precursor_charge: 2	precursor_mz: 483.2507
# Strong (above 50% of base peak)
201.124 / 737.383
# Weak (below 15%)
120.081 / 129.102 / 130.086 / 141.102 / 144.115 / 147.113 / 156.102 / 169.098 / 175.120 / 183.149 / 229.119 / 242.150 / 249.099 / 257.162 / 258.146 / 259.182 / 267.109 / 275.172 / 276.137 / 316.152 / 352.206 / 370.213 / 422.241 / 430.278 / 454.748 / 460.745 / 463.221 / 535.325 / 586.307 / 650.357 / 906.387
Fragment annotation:
201.124 → a2
737.383 → y6
316.152 → b3
422.241 → y3
535.325 → y4
120.081 → imm(F)
229.119 → b2
275.172 → y2
258.146 → y2-NH3
257.162 → y2-H2O
147.113 → y1
129.102 → y1-H2O
130.086 → y1-NH3
463.221 → int(SDIF)
650.357 → y5
276.137 → int(FQ)
Top hit: DISDIFQK
Confidence in the match: near certain
Runners-up: -
Modifications: none | Error: +0.3 ppm | Intensity explained: 82% | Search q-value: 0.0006 | Order not shown by the fragments: D1-I2

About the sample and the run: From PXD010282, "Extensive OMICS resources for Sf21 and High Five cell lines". Organisms in this study: Spodoptera frugiperda and Trichoplusia ni. Sample conditions: strain: High Five; material: cells; extract: tryptic peptides, high pH reversed-phase prefractionated; method: MaxQuant Andromeda peak list, HCD FTMS. Protein digestion was performed with trypsin. Fragment m/z values are singly charged equivalents where a charge could be assigned, and as recorded otherwise.